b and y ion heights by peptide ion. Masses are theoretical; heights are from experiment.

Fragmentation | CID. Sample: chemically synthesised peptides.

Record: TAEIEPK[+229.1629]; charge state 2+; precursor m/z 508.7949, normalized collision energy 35
173.092|3 = b_2
302.135|12 = b_3
376.276|3 = y_1
415.219|18 = b_4
422.753|9 = y_5^2+
473.328|100 = y_2
544.261|51 = b_5
602.371|29 = y_3
641.314|2 = b_6
715.455|12 = y_4
844.498|2 = y_5

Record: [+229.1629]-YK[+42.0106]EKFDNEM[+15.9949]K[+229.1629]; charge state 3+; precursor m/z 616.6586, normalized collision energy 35
262.159|3 = y_2^2+
282.173|1 = b_2^2+
326.681|6 = y_3^2+
376.276|72 = y_1
383.702|4 = y_4^2+
393.234|2 = b_1
410.742|27 = b_4^2+
441.215|3 = y_5^2+
484.276|24 = b_5^2+
514.750|11 = y_6^2+
523.311|76 = y_2
541.790|61 = b_6^2+
563.339|6 = b_2
578.797|11 = y_7^2+
598.811|100 = b_7^2+
643.318|5 = y_8^2+
652.354|28 = y_3
663.332|28 = b_8^2+
692.382|1 = b_3
728.371|7 = y_9^2+
736.850|9 = b_9^2+
766.397|50 = y_4
820.477|9 = b_4
881.424|20 = y_5
967.545|7 = b_5
1028.492|11 = y_6
1082.572|7 = b_6

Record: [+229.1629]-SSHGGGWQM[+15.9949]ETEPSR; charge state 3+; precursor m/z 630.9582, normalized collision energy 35
271.150|8 = b_3^2+
299.661|8 = b_4^2+
328.172|25 = b_5^2+
356.682|33 = b_6^2+
359.204|92 = y_3
359.672|17 = y_6^2+
404.234|8 = b_2
433.190|8 = y_7^2+
449.722|42 = b_7^2+
488.246|50 = y_4
497.219|8 = y_8^2+
513.751|100 = b_8^2+
541.293|50 = b_3
587.269|50 = b_9^2+
589.294|83 = y_5
590.259|42 = y_9^2+
598.315|83 = b_4
651.790|42 = b_10^2+
655.336|17 = b_5
675.791|17 = y_12^2+
702.314|25 = b_11^2+
712.358|33 = b_6
718.337|58 = y_6
744.320|25 = y_13^2+
766.836|83 = b_12^2+
815.362|8 = b_13^2+
858.878|50 = b_14^2+
865.372|58 = y_7
898.437|33 = b_7
993.431|25 = y_8
1026.495|8 = b_8

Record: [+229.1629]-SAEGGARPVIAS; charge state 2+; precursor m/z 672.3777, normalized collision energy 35
317.202|10 = b_1
388.239|10 = b_2
389.239|2 = y_4
429.735|29 = b_7^2+
478.262|2 = b_8^2+
486.292|5 = y_5
514.280|12 = y_11^2+
517.282|35 = b_3
527.796|10 = b_9^2+
574.303|6 = b_4
584.338|48 = b_10^2+
619.856|100 = b_11^2+
631.325|11 = b_5
642.393|10 = y_6
702.362|11 = b_6
713.430|3 = y_7
770.452|5 = y_8
827.473|42 = y_9
858.463|11 = b_7
956.516|11 = y_10
1027.553|15 = y_11
1054.584|2 = b_9
1167.668|2 = b_10

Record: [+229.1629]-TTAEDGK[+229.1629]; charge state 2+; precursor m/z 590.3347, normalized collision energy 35
331.218|9 = b_1
376.276|4 = y_1
432.266|11 = b_2
433.297|100 = y_2
503.303|9 = b_3
548.324|14 = y_3
632.345|12 = b_4
677.367|10 = y_4
747.372|91 = b_5
748.404|39 = y_5
804.394|3 = b_6
849.452|17 = y_6

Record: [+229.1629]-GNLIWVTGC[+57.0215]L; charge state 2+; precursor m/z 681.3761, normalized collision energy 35
292.133|12 = y_2
349.154|10 = y_3
401.235|2 = b_2
450.202|62 = y_4
514.319|7 = b_3
549.270|38 = y_5
627.403|78 = b_4
735.349|52 = y_6
813.482|40 = b_5
848.433|5 = y_7
912.550|100 = b_6
1013.598|28 = b_7
1070.620|12 = b_8

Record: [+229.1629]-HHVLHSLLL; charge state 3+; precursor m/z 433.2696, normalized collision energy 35
132.102|4 = y_1
245.186|12 = y_2
252.648|2 = b_2^2+
291.684|1 = y_5^2+
302.182|4 = b_3^2+
358.270|2 = y_3
358.724|3 = b_4^2+
367.229|20 = b_1
397.760|3 = y_7^2+
427.253|15 = b_5^2+
466.290|11 = y_8^2+
470.769|9 = b_6^2+
504.288|4 = b_2
527.311|71 = b_7^2+
583.853|100 = b_8^2+
603.356|2 = b_3
695.445|2 = y_6
716.440|1 = b_4

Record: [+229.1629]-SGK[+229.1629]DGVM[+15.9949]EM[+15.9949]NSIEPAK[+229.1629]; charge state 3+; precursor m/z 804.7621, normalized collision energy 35
376.276|2 = y_1
423.758|8 = b_4^2+
544.366|11 = y_3
639.842|1 = b_8^2+
673.408|5 = y_4
770.381|2 = b_10^2+
783.889|100 = y_12^2+
786.492|3 = y_5
846.509|1 = b_4
870.439|5 = b_12^2+
873.524|1 = y_6
903.530|9 = b_5
934.960|9 = b_13^2+
987.567|1 = y_7
1566.771|1 = y_12